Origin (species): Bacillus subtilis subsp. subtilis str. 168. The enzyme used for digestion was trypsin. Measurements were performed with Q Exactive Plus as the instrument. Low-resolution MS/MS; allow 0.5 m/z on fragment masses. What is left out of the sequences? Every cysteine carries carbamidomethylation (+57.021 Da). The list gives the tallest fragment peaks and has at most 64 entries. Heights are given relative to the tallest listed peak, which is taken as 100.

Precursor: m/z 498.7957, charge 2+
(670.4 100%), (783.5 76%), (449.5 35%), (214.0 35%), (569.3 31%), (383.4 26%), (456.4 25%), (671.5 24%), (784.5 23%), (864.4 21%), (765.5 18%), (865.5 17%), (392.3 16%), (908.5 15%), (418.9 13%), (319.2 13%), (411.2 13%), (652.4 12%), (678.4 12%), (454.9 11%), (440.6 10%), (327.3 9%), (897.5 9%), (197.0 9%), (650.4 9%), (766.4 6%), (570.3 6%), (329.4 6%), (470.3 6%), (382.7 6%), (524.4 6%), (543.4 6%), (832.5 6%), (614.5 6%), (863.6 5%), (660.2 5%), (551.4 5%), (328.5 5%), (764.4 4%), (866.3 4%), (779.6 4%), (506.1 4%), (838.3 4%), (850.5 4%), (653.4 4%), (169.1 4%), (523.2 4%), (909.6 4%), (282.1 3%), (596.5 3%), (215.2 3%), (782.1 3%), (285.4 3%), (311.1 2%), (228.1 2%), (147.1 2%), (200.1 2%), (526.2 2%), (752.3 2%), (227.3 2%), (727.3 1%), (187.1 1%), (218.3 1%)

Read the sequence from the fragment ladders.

The precursor has m/z 498.7957 and charge 2+, which gives a neutral mass of 995.577 Da.

Take water plus a proton (19.018) as the start and read the y series from the C-terminus:
y1 147.1: +128.1 = K/Q
y2 218.3: +71.2 = A
y3 319.2: +100.9 = T
y4 456.4: +137.2 = H
y5 569.3: +112.9 = L/I
y6 670.4: +101.1 = T
y7 783.5: +113.1 = L/I
y8 897.5: +114.0 = N
Step from the last y ion to MH+: 99.1 = V

b series, N-terminal residue first, counted from a proton (1.007):
b2 214.0: +213.0 = possibly G + R, or N + V (order not shown)
b3 327.3: +113.3 = L/I
b ion 678.4: +351.1 = a gap of unknown composition
b ion 779.6: +101.2 = T
b ion 850.5: +70.9 = A
From the final b ion to the whole peptide (MH+ minus water): 128.1 = K/Q

For the matched peptide, VNITIHTAK, the calculated mass is 995.576 Da. Caveat: nothing in these steps tells L from I or K from Q.

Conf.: 0.99
Fragment annotation: 147.1 -> y_1, 197.0 -> b_2-NH3, 200.1 -> y_2-H2O, 214.0 -> b_2, 218.3 -> y_2, 319.2 -> y_3, 327.3 -> b_3, 383.4 -> y_7-H2O^2, 392.3 -> y_7^2, 411.2 -> b_4-NH3, 449.5 -> y_8^2, 456.4 -> y_4, 523.2 -> b_5-H2O, 551.4 -> y_5-H2O, 569.3 -> y_5, 570.3 -> y_5 M+1, 650.4 -> a_6, 652.4 -> y_6-H2O, 670.4 -> y_6, 671.5 -> y_6 M+1, 678.4 -> b_6, 765.5 -> y_7-H2O, 779.6 -> b_7, 783.5 -> y_7, 784.5 -> y_7 M+1, 832.5 -> b_8-H2O, 850.5 -> b_8, 897.5 -> y_8